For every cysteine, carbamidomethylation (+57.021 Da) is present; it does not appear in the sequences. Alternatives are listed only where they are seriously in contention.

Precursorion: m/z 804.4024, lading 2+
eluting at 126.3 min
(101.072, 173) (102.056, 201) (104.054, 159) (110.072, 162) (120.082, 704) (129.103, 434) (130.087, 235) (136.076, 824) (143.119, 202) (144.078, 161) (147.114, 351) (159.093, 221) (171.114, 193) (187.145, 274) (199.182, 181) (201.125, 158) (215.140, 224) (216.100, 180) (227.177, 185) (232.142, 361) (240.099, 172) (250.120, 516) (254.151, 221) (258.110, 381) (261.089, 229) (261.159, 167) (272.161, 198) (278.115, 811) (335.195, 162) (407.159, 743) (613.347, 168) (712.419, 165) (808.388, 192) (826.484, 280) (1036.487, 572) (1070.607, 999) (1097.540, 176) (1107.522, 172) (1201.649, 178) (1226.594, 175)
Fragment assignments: 232.142 -> y2 +GR | 826.484 -> y8 | 1070.607 -> y10 +PF | 1201.649 -> y11 +M | 278.115 -> b2 +NY | 407.159 -> b3 +E | 261.089 -> b2-17 | 250.120 -> a2 | 143.119 -> VA-28 internal | 171.114 -> VA internal | 102.056 -> immonium E | 104.054 -> immonium M | 120.082 -> immonium F | 136.076 -> immonium Y
Leading candidate: NYEMPFPIVVADGR [90%]
PTMs: none; Elemental formula: C73H110N18O21S; Calculated monoisotopic mass: 1606.7814 Da; Precursor error: +5.5 ppm; Share of listed intensity explained: 52%; Bonds covered: 5 of 13; Source protein: Lysophospholipase (PLB3, A0A1D8PU17)

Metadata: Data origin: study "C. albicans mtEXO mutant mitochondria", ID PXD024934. Species of origin: Candida albicans. Experimental condition: material: isolated mitochondria; extract: FASP trypsin digest. Proteins were proteolysed with trypsin. How were the spectra acquired? On LTQ Orbitrap Elite, using HCD.